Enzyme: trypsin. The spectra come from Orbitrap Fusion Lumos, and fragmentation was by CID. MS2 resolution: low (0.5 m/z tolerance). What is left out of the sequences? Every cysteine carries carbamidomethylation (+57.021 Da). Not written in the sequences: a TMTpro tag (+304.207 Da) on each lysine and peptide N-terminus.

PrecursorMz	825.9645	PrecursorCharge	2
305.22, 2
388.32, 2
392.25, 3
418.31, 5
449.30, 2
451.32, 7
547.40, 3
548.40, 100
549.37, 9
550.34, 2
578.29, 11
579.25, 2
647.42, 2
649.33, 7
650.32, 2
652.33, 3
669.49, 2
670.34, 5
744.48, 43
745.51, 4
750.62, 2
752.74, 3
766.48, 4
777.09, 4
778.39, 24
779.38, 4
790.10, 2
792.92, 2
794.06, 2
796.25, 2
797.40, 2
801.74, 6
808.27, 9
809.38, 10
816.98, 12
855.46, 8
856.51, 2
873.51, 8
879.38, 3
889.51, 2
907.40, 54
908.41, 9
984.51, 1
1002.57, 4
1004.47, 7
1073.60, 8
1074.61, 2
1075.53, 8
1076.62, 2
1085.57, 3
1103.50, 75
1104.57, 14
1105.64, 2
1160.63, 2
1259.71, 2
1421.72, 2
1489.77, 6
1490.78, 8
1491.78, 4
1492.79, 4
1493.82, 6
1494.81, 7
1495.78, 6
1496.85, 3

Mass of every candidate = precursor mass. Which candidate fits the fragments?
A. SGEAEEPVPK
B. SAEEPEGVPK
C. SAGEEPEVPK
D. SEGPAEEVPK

A, peptide SGEAEEPVPK. How many b and y ions match? 16 for A, 7 for B, 11 for C and 9 for D.

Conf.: high
Peak labels:
| m/z | ion |
|---|---|
| 548.40 | y(2) |
| 1103.50 | b(8) |
| 907.40 | b(6) |
| 744.48 | y(4) |
| 778.39 | b(5) |
| 1104.57 | b(8) iso1 |
| 816.98 | precursor-18(2+) |
| 578.29 | b(3) |
| 908.41 | b(6) iso1 |
| 549.37 | y(2) iso1 |
| 873.51 | y(5) |
| 855.46 | y(5)-18 |
| 1075.53 | a(8) |
| 1073.60 | y(7) |
| 649.33 | b(4) |
| 1004.47 | b(7) |
| 451.32 | y(1) |
| 745.51 | y(4) iso1 |
| 779.38 | b(5) iso1 |
| 1002.57 | y(6) |
| 879.38 | a(6) |
| 392.25 | b(1) |
| 1085.57 | b(8)-18 |
| 1259.71 | y(9) |
| 647.42 | y(3) |
| 579.25 | b(3) iso1 |
| 449.30 | b(2) |
| 1074.61 | y(7) iso1 |
| 889.51 | b(6)-18 |
| 650.32 | b(4) iso1 |
| 984.51 | y(6)-18 |